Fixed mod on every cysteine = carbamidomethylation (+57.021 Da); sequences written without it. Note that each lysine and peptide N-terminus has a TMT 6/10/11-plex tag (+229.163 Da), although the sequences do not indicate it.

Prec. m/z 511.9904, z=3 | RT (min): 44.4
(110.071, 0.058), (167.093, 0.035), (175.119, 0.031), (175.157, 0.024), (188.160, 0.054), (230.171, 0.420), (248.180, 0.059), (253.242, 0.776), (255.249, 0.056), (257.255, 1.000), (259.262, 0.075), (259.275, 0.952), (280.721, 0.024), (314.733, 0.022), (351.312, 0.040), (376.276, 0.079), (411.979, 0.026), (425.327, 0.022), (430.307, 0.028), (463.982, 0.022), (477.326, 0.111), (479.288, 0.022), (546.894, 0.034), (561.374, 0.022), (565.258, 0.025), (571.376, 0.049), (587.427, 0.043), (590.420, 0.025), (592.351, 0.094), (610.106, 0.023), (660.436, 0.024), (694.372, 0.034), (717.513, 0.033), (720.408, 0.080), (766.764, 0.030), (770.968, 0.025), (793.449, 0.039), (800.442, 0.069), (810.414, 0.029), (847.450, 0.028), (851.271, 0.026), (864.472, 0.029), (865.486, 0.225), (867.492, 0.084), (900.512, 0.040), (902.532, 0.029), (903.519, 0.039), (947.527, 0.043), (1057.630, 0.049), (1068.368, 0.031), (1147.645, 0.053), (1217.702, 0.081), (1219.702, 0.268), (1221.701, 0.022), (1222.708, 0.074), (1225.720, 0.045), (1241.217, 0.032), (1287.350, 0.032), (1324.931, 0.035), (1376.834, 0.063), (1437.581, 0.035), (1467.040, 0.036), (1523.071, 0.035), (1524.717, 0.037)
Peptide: KQVQDTK
Confidence: probable, 90%
PTMs: only the fixed ones; Elemental formula: C59[13C]12H123N14[15N]3O19; Calculated mass: 1532.9495 Da; Matched intensity: 15%; Cleavages seen: 5 of 6; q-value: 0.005; Precursor neutral mass: 1532.949 Da; Order not shown by the fragments: Q2-V3
Assignments:
230.171	whole tag
477.326	y(2)
592.351	y(3)
720.408	y(4)
376.276	y(1)
1057.630	b(5)
587.427	b(1)
947.527	y(6)

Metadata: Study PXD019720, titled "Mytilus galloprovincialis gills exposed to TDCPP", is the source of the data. Sample: Mytilus galloprovincialis. Sample conditions: run type: fraction series; material: gills; mixed conditions: control, solvent control (acetone) and TDCPP 10 µg/L at 7 and 28 days; extract: high pH reversed-phase peptide fraction; fraction: fraction 6. Cleaved with trypsin. MS/MS acquired on LTQ Orbitrap Elite.